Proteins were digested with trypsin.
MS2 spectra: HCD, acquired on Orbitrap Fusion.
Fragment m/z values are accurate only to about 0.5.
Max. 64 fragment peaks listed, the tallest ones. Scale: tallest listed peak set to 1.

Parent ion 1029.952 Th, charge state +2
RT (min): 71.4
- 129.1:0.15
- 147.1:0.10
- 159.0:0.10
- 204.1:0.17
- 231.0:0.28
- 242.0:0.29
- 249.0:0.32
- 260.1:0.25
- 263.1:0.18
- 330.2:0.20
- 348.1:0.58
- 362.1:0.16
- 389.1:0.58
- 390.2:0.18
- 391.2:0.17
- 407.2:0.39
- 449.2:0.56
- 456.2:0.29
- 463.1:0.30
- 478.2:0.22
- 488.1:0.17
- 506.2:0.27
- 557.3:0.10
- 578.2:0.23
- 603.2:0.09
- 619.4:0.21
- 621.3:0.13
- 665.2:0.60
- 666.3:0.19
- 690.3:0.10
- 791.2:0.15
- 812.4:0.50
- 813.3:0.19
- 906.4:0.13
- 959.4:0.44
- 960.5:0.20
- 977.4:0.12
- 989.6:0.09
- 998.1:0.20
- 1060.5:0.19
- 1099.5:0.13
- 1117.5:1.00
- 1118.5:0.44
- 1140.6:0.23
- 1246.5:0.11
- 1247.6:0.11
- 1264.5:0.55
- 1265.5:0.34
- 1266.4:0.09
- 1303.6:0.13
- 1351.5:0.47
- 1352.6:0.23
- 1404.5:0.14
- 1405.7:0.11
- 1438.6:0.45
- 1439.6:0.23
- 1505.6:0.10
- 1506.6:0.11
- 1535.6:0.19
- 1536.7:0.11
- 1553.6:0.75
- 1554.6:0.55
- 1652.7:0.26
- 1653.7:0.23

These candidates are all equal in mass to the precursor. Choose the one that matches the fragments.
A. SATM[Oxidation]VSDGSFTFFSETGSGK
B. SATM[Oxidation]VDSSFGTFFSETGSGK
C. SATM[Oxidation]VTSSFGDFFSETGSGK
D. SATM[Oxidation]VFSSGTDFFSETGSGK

Answer: B
The number of matched b and y ions is 17 for A, 21 for B, 15 for C and 15 for D.

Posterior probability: 99%
Peak identities:
| m/z | ion |
|---|---|
| 129.1 | y1-H2O |
| 147.1 | y1 |
| 159.0 | b2 |
| 204.1 | y2 |
| 242.0 | b3-H2O |
| 260.1 | b3 |
| 330.2 | y4-H2O |
| 348.1 | y4 |
| 389.1 | b4-H2O |
| 390.2 | b4-H2O iso1 |
| 407.2 | b4 |
| 449.2 | y5 |
| 478.2 | a5 |
| 488.1 | b5-H2O |
| 506.2 | b5 |
| 578.2 | y6 |
| 603.2 | b6-H2O |
| 621.3 | b6 |
| 665.2 | y7 |
| 666.3 | y7 iso1 |
| 690.3 | b7-H2O |
| 812.4 | y8 |
| 813.3 | y8 iso1 |
| 959.4 | y9 |
| 960.5 | y9 iso1 |
| 977.4 | y19-H2O(2+) |
| 1060.5 | y10 |
| 1099.5 | y11-H2O |
| 1117.5 | y11 |
| 1118.5 | y11 iso1 |
| 1246.5 | y12-H2O |
| 1247.6 | y12-H2O iso1 |
| 1264.5 | y12 |
| 1265.5 | y12 iso1 |
| 1351.5 | y13 |
| 1352.6 | y13 iso1 |
| 1438.6 | y14 |
| 1439.6 | y14 iso1 |
| 1535.6 | y15-H2O |
| 1536.7 | y15-H2O iso1 |
| 1553.6 | y15 |
| 1554.6 | y15 iso1 |
| 1652.7 | y16 |
| 1653.7 | y16 iso1 |